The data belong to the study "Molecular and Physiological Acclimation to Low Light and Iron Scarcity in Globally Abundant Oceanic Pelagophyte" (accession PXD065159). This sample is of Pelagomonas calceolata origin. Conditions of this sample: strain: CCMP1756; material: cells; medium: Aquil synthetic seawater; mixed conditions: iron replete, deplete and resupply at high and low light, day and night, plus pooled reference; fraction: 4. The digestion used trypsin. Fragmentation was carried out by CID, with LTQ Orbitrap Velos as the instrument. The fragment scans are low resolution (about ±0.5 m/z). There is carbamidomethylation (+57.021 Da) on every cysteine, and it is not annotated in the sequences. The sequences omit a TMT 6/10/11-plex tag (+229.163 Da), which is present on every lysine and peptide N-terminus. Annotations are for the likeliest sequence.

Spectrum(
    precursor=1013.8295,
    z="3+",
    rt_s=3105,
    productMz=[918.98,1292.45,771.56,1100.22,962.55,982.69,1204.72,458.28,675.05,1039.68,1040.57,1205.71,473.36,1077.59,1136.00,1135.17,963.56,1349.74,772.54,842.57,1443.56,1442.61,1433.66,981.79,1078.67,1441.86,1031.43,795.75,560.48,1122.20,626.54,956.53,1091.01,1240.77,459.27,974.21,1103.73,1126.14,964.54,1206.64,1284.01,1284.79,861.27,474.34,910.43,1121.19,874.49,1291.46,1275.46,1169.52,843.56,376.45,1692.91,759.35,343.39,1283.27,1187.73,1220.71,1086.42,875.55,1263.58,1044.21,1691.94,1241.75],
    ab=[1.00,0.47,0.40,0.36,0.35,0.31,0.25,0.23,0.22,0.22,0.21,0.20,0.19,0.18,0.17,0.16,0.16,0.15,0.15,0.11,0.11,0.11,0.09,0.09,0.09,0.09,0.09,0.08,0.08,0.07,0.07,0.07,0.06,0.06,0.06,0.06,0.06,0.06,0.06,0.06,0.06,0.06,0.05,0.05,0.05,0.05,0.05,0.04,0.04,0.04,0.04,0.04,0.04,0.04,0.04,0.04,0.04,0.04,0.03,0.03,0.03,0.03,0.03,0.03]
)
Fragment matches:
376.45 y1
473.36 y2
560.48 y3
771.56 y5
842.57 y6
956.53 y7
1103.73 y8
1204.72 y9
1691.94 y13
1039.68 y16++
343.39 b1
458.28 b2
962.55 b8
1077.59 b9
675.05 b11++
795.75 b13++
1135.17 b19++
1240.77 b21++
1284.01 b22++
1187.73 y9-NH3
1433.66 y11-NH3
459.27 b2 M+1
474.34 y2 M+1
772.54 y5 M+1
843.56 y6 M+1
963.56 b8 M+1
1078.67 b9 M+1
Potential peptides:
1. IDGSTSGDDRDLQMDTFNAPNSPK - firm, 99%
Formula: C121[13C]8H205N33[15N]2O47S
Theoretical neutral mass: 3038.4657 Da
Explained intensity: 44%
Cleavages seen: 14 of 23
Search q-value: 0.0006
Species: Pelagomonas calceolata
Measured neutral mass: 3038.467 Da
Residues whose order the peaks leave open: G3-D8, R10-D11, L12-Q13, M14-D15, P20-N21